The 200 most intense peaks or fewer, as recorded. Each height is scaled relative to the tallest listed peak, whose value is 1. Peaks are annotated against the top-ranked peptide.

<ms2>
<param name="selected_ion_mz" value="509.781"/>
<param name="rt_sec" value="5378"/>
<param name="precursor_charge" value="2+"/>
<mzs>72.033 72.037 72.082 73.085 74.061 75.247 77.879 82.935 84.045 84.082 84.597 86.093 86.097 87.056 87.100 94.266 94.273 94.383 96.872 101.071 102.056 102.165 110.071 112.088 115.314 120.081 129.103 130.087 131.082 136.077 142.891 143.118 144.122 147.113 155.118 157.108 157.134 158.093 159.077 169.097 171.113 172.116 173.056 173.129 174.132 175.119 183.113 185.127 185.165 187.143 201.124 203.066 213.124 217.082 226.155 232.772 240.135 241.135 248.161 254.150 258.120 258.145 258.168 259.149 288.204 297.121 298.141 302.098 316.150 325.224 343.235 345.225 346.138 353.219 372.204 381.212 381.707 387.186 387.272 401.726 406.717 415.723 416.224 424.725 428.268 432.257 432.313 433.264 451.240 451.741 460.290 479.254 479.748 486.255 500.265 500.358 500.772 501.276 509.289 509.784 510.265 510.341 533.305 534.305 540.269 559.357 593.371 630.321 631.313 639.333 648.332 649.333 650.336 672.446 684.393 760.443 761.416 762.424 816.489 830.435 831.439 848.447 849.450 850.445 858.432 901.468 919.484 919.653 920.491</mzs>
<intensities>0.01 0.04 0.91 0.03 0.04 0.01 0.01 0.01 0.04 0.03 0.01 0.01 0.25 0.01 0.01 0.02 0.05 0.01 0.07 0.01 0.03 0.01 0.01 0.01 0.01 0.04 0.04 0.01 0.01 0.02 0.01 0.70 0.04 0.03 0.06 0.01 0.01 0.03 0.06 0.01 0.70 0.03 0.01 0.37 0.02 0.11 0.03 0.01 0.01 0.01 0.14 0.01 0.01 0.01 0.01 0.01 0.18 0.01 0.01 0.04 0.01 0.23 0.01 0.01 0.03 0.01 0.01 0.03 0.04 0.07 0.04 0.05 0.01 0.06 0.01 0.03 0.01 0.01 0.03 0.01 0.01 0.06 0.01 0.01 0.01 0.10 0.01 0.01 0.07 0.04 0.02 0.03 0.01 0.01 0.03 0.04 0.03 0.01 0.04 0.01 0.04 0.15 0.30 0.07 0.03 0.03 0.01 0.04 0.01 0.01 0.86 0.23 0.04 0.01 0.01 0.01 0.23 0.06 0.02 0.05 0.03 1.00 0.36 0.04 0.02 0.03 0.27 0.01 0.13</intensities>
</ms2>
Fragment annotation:
175.12,y1 +R
288.20,y2 +I
345.23,y3 +G
432.26,y4 +S
533.31,y5 +T
648.33,y6 +D
761.42,y7 +I
381.21,y7(2+)
848.45,y8 +S
424.73,y8(2+)
919.48,y9 +A
171.11,b2 +VA
258.15,b3 +S
486.26,b5 +ID
157.11,y1-H2O
158.09,y1-NH3
630.32,y6-H2O
372.20,y7-H2O(2+)
830.44,y8-H2O
415.72,y8-H2O(2+)
901.47,y9-H2O
451.24,y9-H2O(2+)
240.14,b3-H2O
353.22,b4-H2O
143.12,a2
509.78,parent(2+)
131.08,int AS-CO
159.08,int AS
173.13,int SI-CO
183.11,int SI-H2O
201.12,int SI
217.08,int DT
298.14,int SID-H2O
316.15,int SID
387.19,int ASID
72.08,imm V
74.06,imm T
86.10,imm L/I
112.09,imm R-NH3
73.09,imm V+i
87.10,imm L/I+i
144.12,a2+i
172.12,b2+i
174.13,int SI-CO+i
241.14,b3-H2O+i
259.15,b3+i
416.22,y8-H2O(2+)+i
433.26,y4+i
451.74,y9-H2O(2+)+i
534.31,y5+i
649.33,y6+i
650.34,y6+2i
762.42,y7+i
831.44,y8-H2O+i
849.45,y8+i
920.49,y9+i
First choice: VASIDTSGIR - 99%
Backbone bonds with an ion: 9 of 9
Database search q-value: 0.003
Residues the ladder does not order: none

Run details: Sample conditions: organism: Synechococcus; treatment: cyanophage infection. The peptides result from digestion with trypsin. Measured on Q Exactive (HCD).